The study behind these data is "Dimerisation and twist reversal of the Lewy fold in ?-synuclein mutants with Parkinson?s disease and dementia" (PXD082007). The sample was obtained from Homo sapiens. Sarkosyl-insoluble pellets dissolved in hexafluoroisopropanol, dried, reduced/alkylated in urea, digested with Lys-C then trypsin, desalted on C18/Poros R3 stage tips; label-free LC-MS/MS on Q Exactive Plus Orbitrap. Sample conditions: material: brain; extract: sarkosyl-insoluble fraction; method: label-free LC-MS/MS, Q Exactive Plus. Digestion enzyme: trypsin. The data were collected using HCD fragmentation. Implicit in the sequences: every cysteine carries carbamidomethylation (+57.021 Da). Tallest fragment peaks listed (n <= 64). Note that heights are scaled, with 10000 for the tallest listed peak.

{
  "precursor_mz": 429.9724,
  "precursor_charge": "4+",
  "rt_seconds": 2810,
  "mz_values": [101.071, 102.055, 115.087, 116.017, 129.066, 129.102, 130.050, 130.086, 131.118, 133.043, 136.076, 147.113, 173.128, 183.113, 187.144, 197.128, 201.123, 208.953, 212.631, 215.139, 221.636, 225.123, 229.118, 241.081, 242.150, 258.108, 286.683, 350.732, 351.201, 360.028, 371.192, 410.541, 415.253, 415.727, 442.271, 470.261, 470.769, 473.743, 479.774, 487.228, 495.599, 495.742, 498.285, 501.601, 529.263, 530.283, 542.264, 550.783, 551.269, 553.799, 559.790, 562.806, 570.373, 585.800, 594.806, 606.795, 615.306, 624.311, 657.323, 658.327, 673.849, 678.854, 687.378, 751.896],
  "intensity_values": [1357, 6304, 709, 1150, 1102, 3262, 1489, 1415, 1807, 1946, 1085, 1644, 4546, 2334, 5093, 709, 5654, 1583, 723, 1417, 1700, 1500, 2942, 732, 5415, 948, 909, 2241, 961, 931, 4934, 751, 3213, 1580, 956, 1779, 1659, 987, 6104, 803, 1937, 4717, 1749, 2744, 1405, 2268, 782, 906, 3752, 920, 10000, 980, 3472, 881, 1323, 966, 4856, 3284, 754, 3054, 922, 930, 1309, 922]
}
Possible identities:
1. LQEVECEEQRLRK [secure]
Protein's organism: Homo sapiens
Peak annotations:
- 147.113: y1
- 350.732: y5²⁺
- 415.253: y6²⁺
- 479.774: y7²⁺
- 559.790: y8²⁺
- 624.311: y9²⁺
- 673.849: y10²⁺
- 242.150: b2
- 371.192: b3
- 470.261: b4
- 129.102: y1-H2O
- 130.086: y1-NH3
- 470.769: y7-H2O²⁺
- 550.783: y8-H2O²⁺
- 615.306: y9-H2O²⁺
- 225.123: b2-NH3
- 101.071: imm Q
- 102.055: imm E
- 133.043: imm C(cam)